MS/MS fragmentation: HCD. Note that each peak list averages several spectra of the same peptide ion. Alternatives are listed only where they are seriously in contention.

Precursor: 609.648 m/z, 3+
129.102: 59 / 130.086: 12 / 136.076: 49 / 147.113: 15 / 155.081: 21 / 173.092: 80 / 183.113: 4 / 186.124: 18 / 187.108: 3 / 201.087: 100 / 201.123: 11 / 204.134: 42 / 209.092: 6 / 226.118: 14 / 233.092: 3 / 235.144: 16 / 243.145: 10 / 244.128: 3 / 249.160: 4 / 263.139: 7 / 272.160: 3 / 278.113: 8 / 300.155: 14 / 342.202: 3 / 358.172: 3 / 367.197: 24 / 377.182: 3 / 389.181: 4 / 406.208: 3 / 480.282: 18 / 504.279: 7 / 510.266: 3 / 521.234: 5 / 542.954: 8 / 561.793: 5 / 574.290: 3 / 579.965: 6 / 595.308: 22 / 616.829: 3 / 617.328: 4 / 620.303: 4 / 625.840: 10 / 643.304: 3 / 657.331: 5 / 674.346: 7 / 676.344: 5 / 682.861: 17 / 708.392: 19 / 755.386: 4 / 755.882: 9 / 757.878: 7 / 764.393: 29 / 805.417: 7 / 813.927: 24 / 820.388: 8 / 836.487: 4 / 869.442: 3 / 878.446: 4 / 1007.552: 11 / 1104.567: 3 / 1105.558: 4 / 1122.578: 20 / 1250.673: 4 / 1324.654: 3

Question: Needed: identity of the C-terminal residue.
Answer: K = lysine.

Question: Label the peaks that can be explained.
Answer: 147.113 y1 +K, 204.134 y2 +G, 367.197 y3 +Y, 480.282 y4 +L, 595.308 y5 +D, 708.392 y6 +L, 836.487 y7 +K, 1007.552 y9 +GN, 504.279 y9++, 1122.578 y10 +D, 561.793 y10++, 1250.673 y11 +K, 625.840 y11++, 682.861 y12++ +N, 764.393 y13++ +Y, 813.927 y14++ +V, 542.954 y14+++, 878.446 y15++ +E, 201.087 b2 +AE, 300.155 b3 +V, 820.388 b7, 129.102 y1-H2O, 130.086 y1-NH3, 186.124 y2-H2O, 187.108 y2-NH3, 1104.567 y10-H2O, 1105.558 y10-NH3, 617.328 y11-NH3++, 755.386 y13-H2O++, 755.882 y13-NH3++, 805.417 y14-NH3++, 869.442 y15-H2O++, 173.092 a2, 272.160 a3, 235.144 int. VY-CO, 243.145 int. NK, 244.128 int. KD, 263.139 int. VY, 278.113 int. YN, 342.202 int. LDL, 358.172 int. NKD, 377.182 int. VYN, 406.208 int. YNK, 521.234 int. YNKD, 136.076 imm. Y

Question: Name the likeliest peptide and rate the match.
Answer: AEVYNKDGNKLDLYGK
Reliability: 99%
Other contenders: none found